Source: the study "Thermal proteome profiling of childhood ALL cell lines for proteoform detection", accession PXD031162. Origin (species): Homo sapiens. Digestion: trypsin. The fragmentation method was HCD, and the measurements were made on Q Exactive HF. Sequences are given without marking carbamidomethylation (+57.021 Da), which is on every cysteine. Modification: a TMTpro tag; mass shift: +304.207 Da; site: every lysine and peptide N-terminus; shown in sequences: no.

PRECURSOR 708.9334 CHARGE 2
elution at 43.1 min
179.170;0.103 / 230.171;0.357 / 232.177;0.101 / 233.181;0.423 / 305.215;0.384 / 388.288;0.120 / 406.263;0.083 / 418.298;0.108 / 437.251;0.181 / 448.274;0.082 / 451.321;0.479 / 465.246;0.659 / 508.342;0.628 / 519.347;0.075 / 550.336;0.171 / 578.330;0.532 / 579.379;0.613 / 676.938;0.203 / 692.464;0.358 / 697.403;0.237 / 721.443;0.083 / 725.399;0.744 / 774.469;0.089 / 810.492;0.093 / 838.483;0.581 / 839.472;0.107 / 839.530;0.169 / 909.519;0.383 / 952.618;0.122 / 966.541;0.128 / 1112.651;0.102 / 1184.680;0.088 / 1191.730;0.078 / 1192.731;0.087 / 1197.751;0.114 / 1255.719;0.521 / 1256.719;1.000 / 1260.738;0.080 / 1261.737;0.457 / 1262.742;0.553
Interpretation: CLFLAGK (prob. 99%)
Elemental formula: C53[13C]14H111N11[15N]4O15S; Calculated mass: 1415.8456 Da; Matched intensity: 56%; Backbone bonds with an ion: 6 of 6; Precursor neutral mass: 1415.852 Da; Termini: one end was not made by the enzyme; Residues whose order the peaks leave open: none
Matched peaks:
305.22,tag ion
437.25,a(1)
451.32,y(1)
465.25,b(1)
508.34,y(2)
550.34,a(2)
578.33,b(2)
579.38,y(3)
692.46,y(4)
697.40,a(3)
725.40,b(3)
810.49,a(4)
838.48,b(4)
839.53,y(5)
909.52,b(5)
952.62,y(6)
966.54,b(6)